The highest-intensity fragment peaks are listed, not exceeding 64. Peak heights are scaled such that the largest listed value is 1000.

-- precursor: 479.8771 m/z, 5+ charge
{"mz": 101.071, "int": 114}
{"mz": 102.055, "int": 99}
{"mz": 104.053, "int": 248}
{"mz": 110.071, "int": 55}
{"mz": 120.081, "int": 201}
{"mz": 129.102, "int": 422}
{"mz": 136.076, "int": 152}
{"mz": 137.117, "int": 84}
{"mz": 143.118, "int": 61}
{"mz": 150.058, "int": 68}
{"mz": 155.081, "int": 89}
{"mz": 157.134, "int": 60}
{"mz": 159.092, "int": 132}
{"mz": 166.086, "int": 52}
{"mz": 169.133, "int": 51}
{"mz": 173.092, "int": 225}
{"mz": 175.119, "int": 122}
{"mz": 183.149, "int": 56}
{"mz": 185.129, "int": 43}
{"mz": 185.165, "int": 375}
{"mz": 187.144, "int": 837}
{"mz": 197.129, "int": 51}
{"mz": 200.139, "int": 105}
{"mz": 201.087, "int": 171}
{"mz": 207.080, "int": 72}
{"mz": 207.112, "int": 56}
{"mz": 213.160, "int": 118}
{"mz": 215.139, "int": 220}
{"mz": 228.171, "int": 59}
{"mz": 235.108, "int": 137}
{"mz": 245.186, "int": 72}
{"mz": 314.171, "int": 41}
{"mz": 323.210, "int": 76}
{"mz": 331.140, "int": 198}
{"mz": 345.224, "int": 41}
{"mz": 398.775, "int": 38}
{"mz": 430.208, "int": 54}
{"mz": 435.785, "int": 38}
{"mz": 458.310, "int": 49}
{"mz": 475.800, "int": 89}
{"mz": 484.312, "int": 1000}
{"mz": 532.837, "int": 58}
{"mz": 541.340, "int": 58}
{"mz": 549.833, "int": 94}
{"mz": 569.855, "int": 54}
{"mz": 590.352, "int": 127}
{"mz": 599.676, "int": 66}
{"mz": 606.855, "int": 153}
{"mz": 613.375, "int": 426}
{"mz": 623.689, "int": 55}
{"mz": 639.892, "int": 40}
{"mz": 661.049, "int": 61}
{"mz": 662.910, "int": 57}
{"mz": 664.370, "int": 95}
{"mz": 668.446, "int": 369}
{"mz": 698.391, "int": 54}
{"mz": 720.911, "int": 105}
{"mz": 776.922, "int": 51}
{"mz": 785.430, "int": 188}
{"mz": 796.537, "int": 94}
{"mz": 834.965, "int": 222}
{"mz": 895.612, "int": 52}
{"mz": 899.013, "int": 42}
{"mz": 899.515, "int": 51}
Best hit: TLAEIAKVELDNMPLRGKQLR - secure
Modifications: none; Monoisotopic mass: 2394.3417 Da; Intensity explained: 54%; Backbone bonds with an ion: 12 of 20; Source protein: Non-POU domain-containing octamer-binding protein (NONO, Q15233); Protein positions: 120-140; Species: Homo sapiens; Order taken from the database: T1-L2, A3-E4, I5-A6, L15-L20
Assigned peaks:
{"mz": 101.071, "int": 114} imm(Q)
{"mz": 102.055, "int": 99} imm(E)
{"mz": 104.053, "int": 248} imm(M)
{"mz": 110.071, "int": 55} ?
{"mz": 120.081, "int": 201} ?
{"mz": 129.102, "int": 422} ?
{"mz": 136.076, "int": 152} ?
{"mz": 137.117, "int": 84} ?
{"mz": 143.118, "int": 61} ?
{"mz": 150.058, "int": 68} ?
{"mz": 155.081, "int": 89} ?
{"mz": 157.134, "int": 60} int. LA-CO
{"mz": 159.092, "int": 132} ?
{"mz": 166.086, "int": 52} ?
{"mz": 169.133, "int": 51} ?
{"mz": 173.092, "int": 225} int. AE-CO
{"mz": 175.119, "int": 122} y(1)
{"mz": 183.149, "int": 56} ?
{"mz": 185.129, "int": 43} int. LA
{"mz": 185.165, "int": 375} ?
{"mz": 187.144, "int": 837} a(2)
{"mz": 197.129, "int": 51} b(2)-H2O
{"mz": 200.139, "int": 105} int. AK
{"mz": 201.087, "int": 171} int. AE
{"mz": 207.080, "int": 72} ?
{"mz": 207.112, "int": 56} ?
{"mz": 213.160, "int": 118} ?
{"mz": 215.139, "int": 220} b(2)
{"mz": 228.171, "int": 59} int. KV
{"mz": 235.108, "int": 137} ?
{"mz": 245.186, "int": 72} ?
{"mz": 314.171, "int": 41} int. LAE
{"mz": 323.210, "int": 76} y(8)^3+
{"mz": 331.140, "int": 198} ?
{"mz": 345.224, "int": 41} ?
{"mz": 398.775, "int": 38} ?
{"mz": 430.208, "int": 54} ?
{"mz": 435.785, "int": 38} y(7)^2+
{"mz": 458.310, "int": 49} ?
{"mz": 475.800, "int": 89} y(8)-NH3^2+
{"mz": 484.312, "int": 1000} y(8)^2+
{"mz": 532.837, "int": 58} ?
{"mz": 541.340, "int": 58} ?
{"mz": 549.833, "int": 94} y(9)^2+
{"mz": 569.855, "int": 54} ?
{"mz": 590.352, "int": 127} ?
{"mz": 599.676, "int": 66} y(15)^3+
{"mz": 606.855, "int": 153} y(10)^2+
{"mz": 613.375, "int": 426} ?
{"mz": 623.689, "int": 55} ?
{"mz": 639.892, "int": 40} ?
{"mz": 661.049, "int": 61} y(17)^3+
{"mz": 662.910, "int": 57} ?
{"mz": 664.370, "int": 95} y(11)^2+
{"mz": 668.446, "int": 369} ?
{"mz": 698.391, "int": 54} ?
{"mz": 720.911, "int": 105} y(12)^2+
{"mz": 776.922, "int": 51} y(13)-NH3^2+
{"mz": 785.430, "int": 188} y(13)^2+
{"mz": 796.537, "int": 94} ?
{"mz": 834.965, "int": 222} y(14)^2+
{"mz": 895.612, "int": 52} ?
{"mz": 899.013, "int": 42} y(15)^2+
{"mz": 899.515, "int": 51} y(15)^2+ isotope
Further peaks fit a co-eluting peptide: LVSGWVKPIIIGR, charge 3, m/z 479.97; its peaks: b(2) 213.160, y(3) 345.224, y(4) 458.310, y(6) 668.446, y(7) 796.537, y(8) 895.612

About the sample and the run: This sample is of Homo sapiens origin. Sample conditions: strain: MCF-7; material: cell lysate; method: SILAC, Q Exactive; silac pair: MCF-7 vs MCF-7 control. Proteins were proteolysed with trypsin. How were the ions fragmented? By HCD.